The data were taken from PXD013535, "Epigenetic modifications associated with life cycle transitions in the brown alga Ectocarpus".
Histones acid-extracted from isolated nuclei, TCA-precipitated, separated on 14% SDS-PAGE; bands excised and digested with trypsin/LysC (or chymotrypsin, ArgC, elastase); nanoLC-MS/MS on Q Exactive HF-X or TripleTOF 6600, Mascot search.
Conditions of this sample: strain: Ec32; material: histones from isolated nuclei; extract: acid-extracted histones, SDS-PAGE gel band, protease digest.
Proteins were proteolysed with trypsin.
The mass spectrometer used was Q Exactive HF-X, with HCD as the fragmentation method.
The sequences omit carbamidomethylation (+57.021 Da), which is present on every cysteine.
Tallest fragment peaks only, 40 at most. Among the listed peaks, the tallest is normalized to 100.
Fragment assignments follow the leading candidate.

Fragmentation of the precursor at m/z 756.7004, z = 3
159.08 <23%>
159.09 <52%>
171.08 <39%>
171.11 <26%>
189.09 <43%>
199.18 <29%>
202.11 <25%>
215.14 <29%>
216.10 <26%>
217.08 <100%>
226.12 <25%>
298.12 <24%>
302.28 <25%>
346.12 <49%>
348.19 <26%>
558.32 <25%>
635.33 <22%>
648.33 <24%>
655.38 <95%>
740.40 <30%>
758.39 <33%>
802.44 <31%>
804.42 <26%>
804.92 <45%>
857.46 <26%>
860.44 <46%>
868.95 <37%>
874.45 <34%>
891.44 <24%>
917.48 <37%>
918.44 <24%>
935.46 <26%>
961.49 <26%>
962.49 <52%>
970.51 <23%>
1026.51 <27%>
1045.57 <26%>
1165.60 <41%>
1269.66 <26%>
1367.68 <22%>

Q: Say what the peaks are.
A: 217.08 -> b2+, 655.38 -> y6+, 159.09 -> W immonium, 346.12 -> b3+, 860.44 -> y15-NH3++, 804.92 -> y14++, 189.09 -> a2+, 917.48 -> y8+, 868.95 -> y15++, 802.44 -> y7+, 740.40 -> y13++, 1026.51 -> y17++, 1045.57 -> y9+, 348.19 -> y3+, 558.32 -> y5+, 648.33 -> y11++, 159.08 -> internal AS

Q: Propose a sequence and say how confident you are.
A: TDEWQEIASYKDFPPLNSK (high, 99%)

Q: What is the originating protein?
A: Uncharacterized protein (Esi_0136_0028, D7FJQ9), residues 173 to 191.

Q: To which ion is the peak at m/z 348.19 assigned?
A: m/z 348.19 is due to y3+, that is, the last 3 residues (NSK), charge 1+.

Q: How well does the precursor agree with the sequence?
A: Error +2.1 ppm vs. calculated m/z 756.6988.